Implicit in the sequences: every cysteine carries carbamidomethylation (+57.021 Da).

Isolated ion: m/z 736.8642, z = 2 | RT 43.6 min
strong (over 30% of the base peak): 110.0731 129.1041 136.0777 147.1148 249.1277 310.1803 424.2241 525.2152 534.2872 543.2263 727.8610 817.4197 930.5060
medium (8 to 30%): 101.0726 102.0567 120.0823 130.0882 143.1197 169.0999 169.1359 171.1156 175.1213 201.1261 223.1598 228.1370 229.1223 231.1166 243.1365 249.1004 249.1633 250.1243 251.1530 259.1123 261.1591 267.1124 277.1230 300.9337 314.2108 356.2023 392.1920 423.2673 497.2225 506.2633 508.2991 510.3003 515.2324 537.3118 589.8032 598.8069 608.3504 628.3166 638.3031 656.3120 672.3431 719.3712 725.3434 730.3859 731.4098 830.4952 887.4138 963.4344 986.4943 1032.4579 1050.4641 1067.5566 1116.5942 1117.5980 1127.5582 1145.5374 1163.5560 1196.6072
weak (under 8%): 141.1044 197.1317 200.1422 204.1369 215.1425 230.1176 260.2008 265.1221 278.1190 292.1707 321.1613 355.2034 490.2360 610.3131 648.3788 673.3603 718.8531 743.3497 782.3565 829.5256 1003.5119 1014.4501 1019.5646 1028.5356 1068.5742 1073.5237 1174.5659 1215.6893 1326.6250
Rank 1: EFEHISGYSLYK, 0.99
Modified residues: none | Precursor error: +10.5 ppm | Bond coverage: 11 of 11 | Protein's organism: Carnobacterium maltaromaticum | Observed mass: 1471.714 Da | Order not shown by the fragments: none
Fragment matches:
m/z 147.11: y1
m/z 310.18: y2
m/z 423.27: y3
m/z 510.30: y4
m/z 673.36: y5
m/z 730.39: y6
m/z 817.42: y7
m/z 930.51: y8
m/z 1067.56: y9
m/z 534.29: y9 2+
m/z 1196.61: y10
m/z 598.81: y10 2+
m/z 672.34: y11 2+
m/z 277.12: b2
m/z 543.23: b4
m/z 656.31: b5
m/z 743.35: b6
m/z 963.43: b8
m/z 1050.46: b9
m/z 1163.56: b10
m/z 1326.63: b11
m/z 129.10: y1-H2O
m/z 130.09: y1-NH3
m/z 292.17: y2-H2O
m/z 589.80: y10-H2O 2+
m/z 259.11: b2-H2O
m/z 525.22: b4-H2O
m/z 638.30: b5-H2O
m/z 725.34: b6-H2O
m/z 782.36: b7-H2O
m/z 1032.46: b9-H2O
m/z 1145.54: b10-H2O
m/z 102.06: a1
m/z 249.13: a2
m/z 515.23: a4
m/z 628.32: a5
m/z 727.86: precursor-H2O 2+
m/z 201.13: int. IS
m/z 223.16: int. HI-CO
m/z 249.10: int. EH-H2O
m/z 251.15: int. HI
m/z 267.11: int. EH
m/z 110.07: immonium H
m/z 120.08: immonium F
m/z 136.08: immonium Y

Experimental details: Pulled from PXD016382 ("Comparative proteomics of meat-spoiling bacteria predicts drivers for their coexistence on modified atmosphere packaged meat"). The proteins had been digested by trypsin. Fragment spectra were generated by HCD and measured on Q Exactive HF-X.